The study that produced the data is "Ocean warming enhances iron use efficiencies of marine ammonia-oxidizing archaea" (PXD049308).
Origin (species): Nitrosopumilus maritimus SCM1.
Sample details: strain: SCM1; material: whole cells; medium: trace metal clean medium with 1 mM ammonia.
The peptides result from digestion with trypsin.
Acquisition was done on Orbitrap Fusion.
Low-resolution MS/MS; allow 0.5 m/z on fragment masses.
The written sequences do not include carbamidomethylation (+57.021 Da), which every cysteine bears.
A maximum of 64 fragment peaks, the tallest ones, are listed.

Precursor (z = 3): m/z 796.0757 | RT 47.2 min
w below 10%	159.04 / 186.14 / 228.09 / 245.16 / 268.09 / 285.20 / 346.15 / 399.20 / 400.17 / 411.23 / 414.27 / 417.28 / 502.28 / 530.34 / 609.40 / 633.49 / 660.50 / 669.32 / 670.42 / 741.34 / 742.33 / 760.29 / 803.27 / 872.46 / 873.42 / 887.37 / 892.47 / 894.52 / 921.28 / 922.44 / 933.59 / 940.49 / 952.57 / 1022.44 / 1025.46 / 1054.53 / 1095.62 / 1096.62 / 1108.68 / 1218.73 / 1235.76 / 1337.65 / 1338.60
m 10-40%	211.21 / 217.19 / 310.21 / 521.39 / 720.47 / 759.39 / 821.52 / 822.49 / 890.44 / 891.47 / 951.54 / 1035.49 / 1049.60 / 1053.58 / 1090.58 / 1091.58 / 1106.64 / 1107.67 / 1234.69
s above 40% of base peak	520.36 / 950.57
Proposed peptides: {"MLTALNDMYVQGVETSIPLYK": "confident, 99%"}
Elemental formula: C107H172N24O33S2; Mass error: +3.9 ppm; Taxon: Nitrosopumilus maritimus; Neutral mass: 2385.205 Da; Order taken from the database: M1-L2, N6-D7, P18-L19, Y20-K21
Annotation: 310.21 = y_2; 520.36 = y_4; 633.49 = y_5; 720.47 = y_6; 821.52 = y_7; 411.23 = y_7^2; 950.57 = y_8; 1049.60 = y_9; 1106.64 = y_10; 1234.69 = y_11; 245.16 = b_2; 346.15 = b_3; 417.28 = b_4; 530.34 = b_5; 759.39 = b_7; 890.44 = b_8; 1053.58 = b_9; 1337.65 = b_12; 669.32 = b_12^2; 933.59 = y_8-17; 399.20 = b_4-18; 741.34 = b_7-18; 742.33 = b_7-17; 873.42 = b_8-17; 1035.49 = b_9-18; 660.50 = b_12-18^2; 217.19 = a_2; 1025.46 = a_9; 521.39 = y_4 iso1; 760.29 = b_7 iso1; 951.54 = y_8 iso1; 1054.53 = b_9 iso1; 1107.67 = y_10 iso1; 1235.76 = y_11 iso1; 1338.60 = b_12 iso1